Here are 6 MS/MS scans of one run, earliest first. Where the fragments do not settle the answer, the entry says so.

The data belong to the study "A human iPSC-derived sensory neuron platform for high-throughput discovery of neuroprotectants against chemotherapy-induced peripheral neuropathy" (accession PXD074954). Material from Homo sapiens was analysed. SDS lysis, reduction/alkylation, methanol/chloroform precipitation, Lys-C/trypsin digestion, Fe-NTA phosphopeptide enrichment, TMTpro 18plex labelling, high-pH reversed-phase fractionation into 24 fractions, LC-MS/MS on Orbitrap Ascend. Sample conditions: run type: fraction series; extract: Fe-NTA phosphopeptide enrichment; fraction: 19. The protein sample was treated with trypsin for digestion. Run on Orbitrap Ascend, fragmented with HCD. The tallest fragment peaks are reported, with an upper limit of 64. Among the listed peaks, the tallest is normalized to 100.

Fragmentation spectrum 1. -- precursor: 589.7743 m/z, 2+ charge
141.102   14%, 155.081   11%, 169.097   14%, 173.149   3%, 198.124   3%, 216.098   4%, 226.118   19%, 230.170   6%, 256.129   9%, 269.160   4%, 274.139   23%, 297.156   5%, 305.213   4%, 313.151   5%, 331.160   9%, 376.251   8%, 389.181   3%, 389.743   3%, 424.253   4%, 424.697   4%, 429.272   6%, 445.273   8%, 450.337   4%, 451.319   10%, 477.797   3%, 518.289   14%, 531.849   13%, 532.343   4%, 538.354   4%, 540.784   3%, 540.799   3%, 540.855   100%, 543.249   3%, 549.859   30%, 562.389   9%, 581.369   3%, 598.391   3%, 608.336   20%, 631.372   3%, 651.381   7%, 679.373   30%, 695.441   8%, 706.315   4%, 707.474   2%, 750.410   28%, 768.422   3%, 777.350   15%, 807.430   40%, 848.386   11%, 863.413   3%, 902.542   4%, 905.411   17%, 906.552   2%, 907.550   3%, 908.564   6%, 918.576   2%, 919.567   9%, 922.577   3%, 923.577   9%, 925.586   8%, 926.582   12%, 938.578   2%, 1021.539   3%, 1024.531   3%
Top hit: (tmtpro)-AS(ph)YAAGPAS (99%)
Modified residues: a TMTpro tag on the N-terminus and phosphorylation on S2 | Error: -0.1 ppm | Explained intensity: 41% | Order not shown by the fragments: P7-S9
Peak annotations:
141.102   14% <none>, 155.081   11% <none>, 169.097   14% <none>, 173.149   3% <none>, 198.124   3% <none>, 216.098   4% <none>, 226.118   19% <int. AGP>, 230.170   6% <none>, 256.129   9% <y3-H2O>, 269.160   4% <none>, 274.139   23% <y3>, 297.156   5% <int. AAGP>, 305.213   4% <tag ion>, 313.151   5% <y4-H2O>, 331.160   9% <y4>, 376.251   8% <b1>, 389.181   3% <none>, 389.743   3% <none>, 424.253   4% <none>, 424.697   4% <none>, 429.272   6% <none>, 445.273   8% <b2-H3PO4>, 450.337   4% <none>, 451.319   10% <none>, 477.797   3% <none>, 518.289   14% <none>, 531.849   13% <none>, 532.343   4% <none>, 538.354   4% <none>, 540.784   3% <precursor-H3PO4++>, 540.799   3% <none>, 540.855   100% <none>, 543.249   3% <b2>, 549.859   30% <none>, 562.389   9% <none>, 581.369   3% <none>, 598.391   3% <none>, 608.336   20% <b3-H3PO4>, 631.372   3% <none>, 651.381   7% <none>, 679.373   30% <b4-H3PO4>, 695.441   8% <none>, 706.315   4% <b3>, 707.474   2% <none>, 750.410   28% <b5-H3PO4>, 768.422   3% <none>, 777.350   15% <b4>, 807.430   40% <b6-H3PO4>, 848.386   11% <b5>, 863.413   3% <none>, 902.542   4% <none>, 905.411   17% <b6>, 906.552   2% <none>, 907.550   3% <none>, 908.564   6% <none>, 918.576   2% <none>, 919.567   9% <none>, 922.577   3% <none>, 923.577   9% <none>, 925.586   8% <none>, 926.582   12% <none>, 938.578   2% <none>, 1021.539   3% <none>, 1024.531   3% <none>

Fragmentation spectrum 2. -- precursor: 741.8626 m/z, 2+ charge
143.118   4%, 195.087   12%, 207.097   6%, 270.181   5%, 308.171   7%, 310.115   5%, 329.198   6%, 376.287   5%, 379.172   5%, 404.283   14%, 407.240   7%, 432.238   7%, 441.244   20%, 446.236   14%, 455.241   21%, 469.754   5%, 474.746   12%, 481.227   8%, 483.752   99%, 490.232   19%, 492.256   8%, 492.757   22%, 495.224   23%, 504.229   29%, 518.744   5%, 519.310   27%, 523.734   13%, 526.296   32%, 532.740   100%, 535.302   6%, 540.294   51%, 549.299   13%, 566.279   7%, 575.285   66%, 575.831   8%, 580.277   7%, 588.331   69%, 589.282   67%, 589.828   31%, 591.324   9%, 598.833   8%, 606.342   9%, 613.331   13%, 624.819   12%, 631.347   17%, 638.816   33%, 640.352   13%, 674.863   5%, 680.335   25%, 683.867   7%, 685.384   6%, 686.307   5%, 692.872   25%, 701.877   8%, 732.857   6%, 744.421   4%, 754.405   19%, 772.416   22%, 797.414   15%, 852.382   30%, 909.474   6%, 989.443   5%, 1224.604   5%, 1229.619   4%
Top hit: (tmtpro)-VDS(ph)PSHGLVTS (99%)
Modified residues: a TMTpro tag on the N-terminus and phosphorylation on S3 | Error: +1.3 ppm | Explained intensity: 70% | Order not shown by the fragments: P4-S5, T10-S11
Peak annotations:
143.118   4% <none>, 195.087   12% <int. HG>, 207.097   6% <y2>, 270.181   5% <int. GLV>, 308.171   7% <int. HGL>, 310.115   5% <none>, 329.198   6% <none>, 376.287   5% <a1>, 379.172   5% <int. PSHG>, 404.283   14% <b1>, 407.240   7% <int. HGLV>, 432.238   7% <none>, 441.244   20% <none>, 446.236   14% <none>, 455.241   21% <b6-H3PO4++>, 469.754   5% <none>, 474.746   12% <none>, 481.227   8% <none>, 483.752   99% <b7-H3PO4++>, 490.232   19% <none>, 492.256   8% <int. PSHGL>, 492.757   22% <none>, 495.224   23% <b6-H2O++>, 504.229   29% <b6++>, 518.744   5% <none>, 519.310   27% <b2>, 523.734   13% <b7-H2O++>, 526.296   32% <none>, 532.740   100% <b7++>, 535.302   6% <none>, 540.294   51% <b8-H3PO4++>, 549.299   13% <none>, 566.279   7% <none>, 575.285   66% <none>, 575.831   8% <none>, 580.277   7% <b8-H2O++>, 588.331   69% <b3-H3PO4>, 589.282   67% <b8++>, 589.828   31% <b9-H3PO4++>, 591.324   9% <int. PSHGLV>, 598.833   8% <none>, 606.342   9% <none>, 613.331   13% <y6>, 624.819   12% <none>, 631.347   17% <none>, 638.816   33% <b9++>, 640.352   13% <b10-H3PO4++>, 674.863   5% <none>, 680.335   25% <b10-H2O++>, 683.867   7% <none>, 685.384   6% <b4-H3PO4>, 686.307   5% <b3>, 692.872   25% <precursor-H3PO4++>, 701.877   8% <none>, 732.857   6% <precursor-H2O++>, 744.421   4% <none>, 754.405   19% <none>, 772.416   22% <b5-H3PO4>, 797.414   15% <y8>, 852.382   30% <b5-H2O>, 909.474   6% <b6-H3PO4>, 989.443   5% <b6-H2O>, 1224.604   5% <none>, 1229.619   4% <none>

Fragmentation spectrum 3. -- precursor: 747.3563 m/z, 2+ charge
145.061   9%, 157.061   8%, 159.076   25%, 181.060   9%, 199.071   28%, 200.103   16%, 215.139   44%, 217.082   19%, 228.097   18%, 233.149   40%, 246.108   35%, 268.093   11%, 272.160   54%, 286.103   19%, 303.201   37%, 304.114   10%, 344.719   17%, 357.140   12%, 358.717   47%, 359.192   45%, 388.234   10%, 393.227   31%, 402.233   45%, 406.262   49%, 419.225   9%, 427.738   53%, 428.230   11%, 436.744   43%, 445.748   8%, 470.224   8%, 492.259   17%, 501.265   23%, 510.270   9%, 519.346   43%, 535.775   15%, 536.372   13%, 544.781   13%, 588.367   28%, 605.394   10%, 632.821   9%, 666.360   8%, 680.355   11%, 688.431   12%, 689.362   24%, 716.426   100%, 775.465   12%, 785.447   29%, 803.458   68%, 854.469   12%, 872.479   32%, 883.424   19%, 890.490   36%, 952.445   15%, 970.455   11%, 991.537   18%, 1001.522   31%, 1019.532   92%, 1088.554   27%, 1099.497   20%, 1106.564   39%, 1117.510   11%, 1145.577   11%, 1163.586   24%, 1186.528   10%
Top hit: (tmtpro)-TLS(ph)QSSESGTL (99%)
Modified residues: a TMTpro tag on the N-terminus and phosphorylation on S3 | Error: -0.2 ppm | Explained intensity: 55% | Order not shown by the fragments: S3-E7, S8-G9, T10-L11
Peak annotations:
145.061   9% <int. SG>, 157.061   8% <none>, 159.076   25% <int. GT>, 181.060   9% <none>, 199.071   28% <int. SE-H2O>, 200.103   16% <none>, 215.139   44% <y2-H2O>, 217.082   19% <int. SE>, 228.097   18% <int. SGT-H2O>, 233.149   40% <y2>, 246.108   35% <int. SGT>, 268.093   11% <none>, 272.160   54% <y3-H2O>, 286.103   19% <int. SSE-H2O>, 303.201   37% <none>, 304.114   10% <int. SSE>, 344.719   17% <none>, 357.140   12% <none>, 358.717   47% <none>, 359.192   45% <y4-H2O>, 388.234   10% <none>, 393.227   31% <none>, 402.233   45% <none>, 406.262   49% <b1>, 419.225   9% <none>, 427.738   53% <none>, 428.230   11% <none>, 436.744   43% <none>, 445.748   8% <none>, 470.224   8% <none>, 492.259   17% <none>, 501.265   23% <none>, 510.270   9% <none>, 519.346   43% <b2>, 535.775   15% <none>, 536.372   13% <none>, 544.781   13% <none>, 588.367   28% <b3-H3PO4>, 605.394   10% <none>, 632.821   9% <none>, 666.360   8% <none>, 680.355   11% <none>, 688.431   12% <none>, 689.362   24% <none>, 716.426   100% <b4-H3PO4>, 775.465   12% <none>, 785.447   29% <none>, 803.458   68% <b5-H3PO4>, 854.469   12% <none>, 872.479   32% <none>, 883.424   19% <b5-H2O>, 890.490   36% <b6-H3PO4>, 952.445   15% <none>, 970.455   11% <b6-H2O>, 991.537   18% <none>, 1001.522   31% <none>, 1019.532   92% <b7-H3PO4>, 1088.554   27% <none>, 1099.497   20% <b7-H2O>, 1106.564   39% <b8-H3PO4>, 1117.510   11% <b7>, 1145.577   11% <none>, 1163.586   24% <b9-H3PO4>, 1186.528   10% <b8-H2O>

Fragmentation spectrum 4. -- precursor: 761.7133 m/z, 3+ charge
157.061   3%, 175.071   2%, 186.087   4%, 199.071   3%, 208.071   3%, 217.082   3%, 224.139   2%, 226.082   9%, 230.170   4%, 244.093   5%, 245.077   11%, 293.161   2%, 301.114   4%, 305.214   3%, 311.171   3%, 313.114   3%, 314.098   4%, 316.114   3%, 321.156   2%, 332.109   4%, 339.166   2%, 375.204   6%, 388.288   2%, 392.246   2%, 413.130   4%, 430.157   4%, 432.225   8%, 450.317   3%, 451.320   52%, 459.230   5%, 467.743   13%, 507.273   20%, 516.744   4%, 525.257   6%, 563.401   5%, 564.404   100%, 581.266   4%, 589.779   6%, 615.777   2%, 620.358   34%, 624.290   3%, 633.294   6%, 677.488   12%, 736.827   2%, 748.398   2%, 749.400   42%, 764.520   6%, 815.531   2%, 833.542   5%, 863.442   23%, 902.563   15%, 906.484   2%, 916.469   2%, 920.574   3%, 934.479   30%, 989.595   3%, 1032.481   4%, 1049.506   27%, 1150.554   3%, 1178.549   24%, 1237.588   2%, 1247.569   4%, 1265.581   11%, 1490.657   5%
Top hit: (tmtpro)-SDIENADESSS(ph)SILK(tmtpro) (80%); alternatively (tmtpro)-SDIENADESS(ph)SSILK(tmtpro) (10%)
The peaks do not settle the modification site.
Peak annotations under the best match:
157.061   3% <int. SS-H2O>, 175.071   2% <int. SS>, 186.087   4% <int. NA>, 199.071   3% <int. ES-H2O>, 208.071   3% <none>, 217.082   3% <int. ES>, 224.139   2% <none>, 226.082   9% <int. EN-H2O>, 230.170   4% <none>, 244.093   5% <int. EN>, 245.077   11% <int. DE>, 293.161   2% <none>, 301.114   4% <int. NAD>, 305.214   3% <tag ion>, 311.171   3% <none>, 313.114   3% <none>, 314.098   4% <int. DES-H2O>, 316.114   3% <int. ADE>, 321.156   2% <none>, 332.109   4% <int. DES>, 339.166   2% <none>, 375.204   6% <none>, 388.288   2% <none>, 392.246   2% <b1>, 413.130   4% <none>, 430.157   4% <int. ENAD>, 432.225   8% <none>, 450.317   3% <none>, 451.320   52% <y1>, 459.230   5% <none>, 467.743   13% <none>, 507.273   20% <b2>, 516.744   4% <none>, 525.257   6% <none>, 563.401   5% <none>, 564.404   100% <y2>, 581.266   4% <none>, 589.779   6% <none>, 615.777   2% <none>, 620.358   34% <b3>, 624.290   3% <none>, 633.294   6% <none>, 677.488   12% <y3>, 736.827   2% <none>, 748.398   2% <none>, 749.400   42% <b4>, 764.520   6% <y4>, 815.531   2% <none>, 833.542   5% <y5-H3PO4>, 863.442   23% <b5>, 902.563   15% <none>, 906.484   2% <a6>, 916.469   2% <b6-H2O>, 920.574   3% <y6-H3PO4>, 934.479   30% <b6>, 989.595   3% <none>, 1032.481   4% <b7-NH3>, 1049.506   27% <b7>, 1150.554   3% <a8>, 1178.549   24% <b8>, 1237.588   2% <a9>, 1247.569   4% <b9-H2O>, 1265.581   11% <b9>, 1490.657   5% <none>

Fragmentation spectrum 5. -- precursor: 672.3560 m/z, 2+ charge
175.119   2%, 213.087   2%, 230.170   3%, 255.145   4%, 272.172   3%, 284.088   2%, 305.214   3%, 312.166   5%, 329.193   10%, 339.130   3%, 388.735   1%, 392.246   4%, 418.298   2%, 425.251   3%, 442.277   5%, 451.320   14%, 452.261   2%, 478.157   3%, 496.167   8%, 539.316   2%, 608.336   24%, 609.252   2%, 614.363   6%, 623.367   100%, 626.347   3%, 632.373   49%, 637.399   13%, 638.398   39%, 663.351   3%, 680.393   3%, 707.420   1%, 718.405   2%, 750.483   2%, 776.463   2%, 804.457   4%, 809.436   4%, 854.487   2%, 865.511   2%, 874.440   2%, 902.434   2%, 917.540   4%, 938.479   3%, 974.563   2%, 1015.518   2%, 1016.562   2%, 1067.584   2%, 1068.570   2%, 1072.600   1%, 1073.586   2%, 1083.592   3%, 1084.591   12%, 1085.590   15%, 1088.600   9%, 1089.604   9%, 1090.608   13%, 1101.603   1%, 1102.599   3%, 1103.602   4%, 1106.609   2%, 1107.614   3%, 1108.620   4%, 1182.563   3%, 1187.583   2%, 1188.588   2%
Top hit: (tmtpro)-SFS(ph)PVLGPR (99%)
Modified residues: a TMTpro tag on the N-terminus and phosphorylation on S3 | Error: +0.3 ppm | Explained intensity: 50% | Order not shown by the fragments: P4-V5
Peak annotations:
175.119   2% <y1>, 213.087   2% <none>, 230.170   3% <none>, 255.145   4% <y2-NH3>, 272.172   3% <y2>, 284.088   2% <none>, 305.214   3% <tag ion>, 312.166   5% <y3-NH3>, 329.193   10% <y3>, 339.130   3% <none>, 388.735   1% <none>, 392.246   4% <b1>, 418.298   2% <none>, 425.251   3% <y4-NH3>, 442.277   5% <y4>, 451.320   14% <none>, 452.261   2% <none>, 478.157   3% <none>, 496.167   8% <none>, 539.316   2% <b2>, 608.336   24% <b3-H3PO4>, 609.252   2% <none>, 614.363   6% <none>, 623.367   100% <precursor-H3PO4++>, 626.347   3% <none>, 632.373   49% <none>, 637.399   13% <none>, 638.398   39% <y6>, 663.351   3% <precursor-H2O++>, 680.393   3% <none>, 707.420   1% <y7-H3PO4>, 718.405   2% <none>, 750.483   2% <none>, 776.463   2% <none>, 804.457   4% <b5-H3PO4>, 809.436   4% <none>, 854.487   2% <y8-H3PO4>, 865.511   2% <none>, 874.440   2% <a5>, 902.434   2% <b5>, 917.540   4% <b6-H3PO4>, 938.479   3% <none>, 974.563   2% <b7-H3PO4>, 1015.518   2% <b6>, 1016.562   2% <none>, 1067.584   2% <none>, 1068.570   2% <none>, 1072.600   1% <none>, 1073.586   2% <none>, 1083.592   3% <none>, 1084.591   12% <none>, 1085.590   15% <none>, 1088.600   9% <none>, 1089.604   9% <none>, 1090.608   13% <none>, 1101.603   1% <none>, 1102.599   3% <none>, 1103.602   4% <none>, 1106.609   2% <none>, 1107.614   3% <none>, 1108.620   4% <none>, 1182.563   3% <none>, 1187.583   2% <none>, 1188.588   2% <none>

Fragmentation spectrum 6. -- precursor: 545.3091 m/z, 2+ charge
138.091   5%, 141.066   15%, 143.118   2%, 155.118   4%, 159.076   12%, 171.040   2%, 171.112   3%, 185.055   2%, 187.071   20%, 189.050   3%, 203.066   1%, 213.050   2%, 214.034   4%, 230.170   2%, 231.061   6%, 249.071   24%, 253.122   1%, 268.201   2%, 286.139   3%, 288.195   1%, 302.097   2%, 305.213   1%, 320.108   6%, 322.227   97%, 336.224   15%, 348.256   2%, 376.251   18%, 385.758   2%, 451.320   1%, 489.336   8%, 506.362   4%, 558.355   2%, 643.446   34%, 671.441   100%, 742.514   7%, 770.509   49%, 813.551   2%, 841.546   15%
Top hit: (tmtpro)-ALS(-h2o)IVADD (90%)
Modified residues: a TMTpro tag on the N-terminus and dehydration on S3 | Error: -0.2 ppm | Explained intensity: 66% | Order not shown by the fragments: none
Peak annotations:
138.091   5% <none>, 141.066   15% <none>, 143.118   2% <int. VA-CO>, 155.118   4% <none>, 159.076   12% <int. AD-CO>, 171.040   2% <none>, 171.112   3% <int. VA>, 185.055   2% <none>, 187.071   20% <int. AD>, 189.050   3% <none>, 203.066   1% <none>, 213.050   2% <none>, 214.034   4% <none>, 230.170   2% <none>, 231.061   6% <y2-H2O>, 249.071   24% <y2>, 253.122   1% <none>, 268.201   2% <none>, 286.139   3% <int. VAD>, 288.195   1% <none>, 302.097   2% <y3-H2O>, 305.213   1% <tag ion>, 320.108   6% <y3>, 322.227   97% <none>, 336.224   15% <none>, 348.256   2% <a1>, 376.251   18% <b1>, 385.758   2% <none>, 451.320   1% <none>, 489.336   8% <b2>, 506.362   4% <none>, 558.355   2% <b3>, 643.446   34% <a4>, 671.441   100% <b4>, 742.514   7% <a5>, 770.509   49% <b5>, 813.551   2% <a6>, 841.546   15% <b6>